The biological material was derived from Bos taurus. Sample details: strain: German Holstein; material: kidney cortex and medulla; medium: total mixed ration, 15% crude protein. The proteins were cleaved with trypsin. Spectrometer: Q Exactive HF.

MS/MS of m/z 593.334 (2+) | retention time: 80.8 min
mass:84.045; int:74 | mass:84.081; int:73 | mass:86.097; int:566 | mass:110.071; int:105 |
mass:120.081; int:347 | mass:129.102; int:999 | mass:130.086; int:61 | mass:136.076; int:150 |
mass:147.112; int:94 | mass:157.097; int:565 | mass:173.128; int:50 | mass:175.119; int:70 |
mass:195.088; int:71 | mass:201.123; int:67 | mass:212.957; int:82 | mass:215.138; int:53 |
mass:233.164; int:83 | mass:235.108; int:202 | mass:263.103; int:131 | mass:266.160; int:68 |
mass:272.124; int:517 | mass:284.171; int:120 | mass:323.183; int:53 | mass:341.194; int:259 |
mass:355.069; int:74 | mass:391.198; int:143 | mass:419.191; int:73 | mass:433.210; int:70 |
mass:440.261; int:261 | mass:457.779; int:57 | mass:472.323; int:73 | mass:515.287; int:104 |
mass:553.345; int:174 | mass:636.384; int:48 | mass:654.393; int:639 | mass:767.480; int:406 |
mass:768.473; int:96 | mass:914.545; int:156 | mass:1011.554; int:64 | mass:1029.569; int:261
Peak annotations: {"84.08": "imm. K-NH3", "86.10": "imm. L/I", "110.07": "imm. H", "120.08": "imm. F", "129.10": "a(2)", "130.09": "y(1)-NH3", "147.11": "y(1)", "157.10": "b(2)", "195.09": "internal GH", "215.14": "internal LT", "235.11": "internal DF-CO", "263.10": "internal DF", "266.16": "y(2)-H2O", "272.12": "b(3)", "284.17": "y(2)", "323.18": "y(3)-H2O", "341.19": "y(3)", "391.20": "a(4)", "419.19": "b(4)", "440.26": "y(4)", "457.78": "y(8)(2+)", "515.29": "y(9)(2+)", "553.35": "y(5)", "636.38": "y(6)-H2O", "654.39": "y(6)", "767.48": "y(7)", "914.55": "y(8)", "1011.55": "y(9)-H2O", "1029.57": "y(9)"}
Suggested sequence: GVDFLTIVGHK
Match probability: 99%
Formula: C55H88N14O15
Monoisotopic mass: 1184.6554 Da
Intensity explained: 88%
Bonds covered: 9 of 10
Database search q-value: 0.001
Protein's organism: Bos taurus
Precursor neutral mass: 1184.653 Da
Stretches of unproven order: G1-V2